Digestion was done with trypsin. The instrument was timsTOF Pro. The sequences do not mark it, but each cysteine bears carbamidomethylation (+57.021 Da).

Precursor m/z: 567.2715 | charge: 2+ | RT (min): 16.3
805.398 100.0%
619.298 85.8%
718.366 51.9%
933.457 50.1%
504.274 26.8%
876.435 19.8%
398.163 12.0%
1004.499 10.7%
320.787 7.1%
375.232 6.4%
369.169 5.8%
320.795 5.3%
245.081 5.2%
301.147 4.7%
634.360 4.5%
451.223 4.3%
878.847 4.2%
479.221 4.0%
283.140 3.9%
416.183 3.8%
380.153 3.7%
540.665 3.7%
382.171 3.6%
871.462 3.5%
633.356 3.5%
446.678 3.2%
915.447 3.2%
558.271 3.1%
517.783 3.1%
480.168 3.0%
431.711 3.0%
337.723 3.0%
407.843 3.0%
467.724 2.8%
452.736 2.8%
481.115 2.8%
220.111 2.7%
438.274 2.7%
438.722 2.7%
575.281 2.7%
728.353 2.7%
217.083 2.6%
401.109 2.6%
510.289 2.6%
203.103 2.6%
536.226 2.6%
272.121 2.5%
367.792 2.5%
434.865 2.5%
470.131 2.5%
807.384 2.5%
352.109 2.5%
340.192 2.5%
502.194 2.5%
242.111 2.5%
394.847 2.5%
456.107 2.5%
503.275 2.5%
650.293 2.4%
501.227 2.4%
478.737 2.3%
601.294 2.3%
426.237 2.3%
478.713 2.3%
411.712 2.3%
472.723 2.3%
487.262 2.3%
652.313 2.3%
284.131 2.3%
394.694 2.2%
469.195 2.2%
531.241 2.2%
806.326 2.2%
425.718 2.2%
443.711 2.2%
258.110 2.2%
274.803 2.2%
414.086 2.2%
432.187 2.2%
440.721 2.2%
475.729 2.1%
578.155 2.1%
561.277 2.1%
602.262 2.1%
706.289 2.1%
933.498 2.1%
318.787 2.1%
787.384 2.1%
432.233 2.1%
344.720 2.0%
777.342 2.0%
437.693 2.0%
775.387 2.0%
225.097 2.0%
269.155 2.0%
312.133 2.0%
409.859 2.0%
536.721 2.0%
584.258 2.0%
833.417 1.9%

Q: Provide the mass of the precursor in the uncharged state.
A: Evaluating 2 × (m/z − 1.00728) gives 1132.528 Da.

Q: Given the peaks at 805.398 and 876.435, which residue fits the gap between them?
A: Peak-to-peak difference 71.037; matches alanine (A), residue mass 71.037.

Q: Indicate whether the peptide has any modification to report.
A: No.

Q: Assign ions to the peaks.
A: 375.232 y3 +VTR, 504.274 y4 +E, 619.298 y5 +D, 718.366 y6 +V, 805.398 y7 +S, 876.435 y8 +A, 438.722 y8++, 933.457 y9 +G, 1004.499 y10 +A, 601.294 y5-H2O, 301.147 y5-H2O++, 787.384 y7-H2O, 394.694 y7-NH3++, 915.447 y9-H2O, 398.163 b5-H2O, 558.271 p-H2O++

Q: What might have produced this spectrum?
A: EAGASVDEVTR
Probability: 0.99

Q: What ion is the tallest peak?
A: Assignment for m/z 805.398: y7, i.e. the last 7 residues (SVDEVTR), charge 1+.

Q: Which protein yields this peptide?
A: Methionine aminopeptidase 2 (METAP2, Q3ZC89), residues 58 to 68.